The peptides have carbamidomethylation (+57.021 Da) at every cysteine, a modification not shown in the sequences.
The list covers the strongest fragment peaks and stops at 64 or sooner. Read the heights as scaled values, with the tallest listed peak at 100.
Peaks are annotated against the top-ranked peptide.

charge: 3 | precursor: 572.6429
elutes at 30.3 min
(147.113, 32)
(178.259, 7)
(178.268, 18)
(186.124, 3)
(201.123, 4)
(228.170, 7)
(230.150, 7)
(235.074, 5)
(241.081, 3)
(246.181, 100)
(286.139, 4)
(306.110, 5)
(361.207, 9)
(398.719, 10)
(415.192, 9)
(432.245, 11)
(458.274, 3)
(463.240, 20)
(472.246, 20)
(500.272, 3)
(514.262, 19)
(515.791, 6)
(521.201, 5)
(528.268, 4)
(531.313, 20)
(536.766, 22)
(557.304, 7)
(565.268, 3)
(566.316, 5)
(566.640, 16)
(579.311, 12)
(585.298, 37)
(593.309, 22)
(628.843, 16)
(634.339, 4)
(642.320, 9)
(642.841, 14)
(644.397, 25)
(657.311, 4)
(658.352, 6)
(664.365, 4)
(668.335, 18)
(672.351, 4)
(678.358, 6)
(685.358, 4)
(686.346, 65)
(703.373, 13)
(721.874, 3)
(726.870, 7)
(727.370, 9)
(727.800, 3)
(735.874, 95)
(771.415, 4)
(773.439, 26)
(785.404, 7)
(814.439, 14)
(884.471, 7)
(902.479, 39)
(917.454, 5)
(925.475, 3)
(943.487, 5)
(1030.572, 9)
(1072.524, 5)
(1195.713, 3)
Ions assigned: 147.113 = y1 +K | 246.181 = y2 +V | 361.207 = y3 +D | 432.245 = y4 +A | 531.313 = y5 +V | 644.397 = y6 +L | 773.439 = y7 +E | 902.479 = y8 +E | 1030.572 = y9 +K | 515.791 = y9^2+ | 566.316 = y10^2+ +T | 415.192 = b3 +REE | 514.262 = b4 +V | 585.298 = b5 +A | 686.346 = b6 +T | 814.439 = b7 +K | 943.487 = b8 +E | 472.246 = b8^2+ | 1072.524 = b9 +E | 536.766 = b9^2+ | 593.309 = b10^2+ +L | 642.841 = b11^2+ +V | 678.358 = b12^2+ +A | 735.874 = b13^2+ +D | 785.404 = b14^2+ +V | 228.170 = y2-18 | 884.471 = y8-18 | 557.304 = y10-18^2+ | 668.335 = b6-18 | 398.719 = b7-18^2+ | 925.475 = b8-18 | 463.240 = b8-18^2+ | 726.870 = b13-18^2+ | 658.352 = a6 | 566.640 = parent-18^3+ | 230.150 = TK internal | 286.139 = VAD internal | 500.272 = KEEL internal | 727.370 = b13-18^2+ M+1
Possible peptides:
  REEVATKEELVADVK [99%]
Elemental formula: C73H126N20O27; Explained intensity: 83%; Backbone bonds with an ion: 12 of 14; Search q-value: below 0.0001; Protein: Neurofilament medium polypeptide (NEFM, A0A2I3LY52); Protein positions: 595-609; Measured neutral mass: 1714.907 Da

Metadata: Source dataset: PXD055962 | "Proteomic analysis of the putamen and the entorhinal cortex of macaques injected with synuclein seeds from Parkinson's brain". Baboons were injected in the striatum with small or large alpha-synuclein proteopathic seeds purified from Parkinson's disease brains to study prion-like spreading in primates. Proteomics of the putamen (local) and entorhinal cortex (distant) was performed to assess temporal and spatial responses to seed injection. Experimental condition: organism: Papio (baboon). Enzyme: trypsin. Instrument: Orbitrap Fusion Lumos (fragmentation by HCD).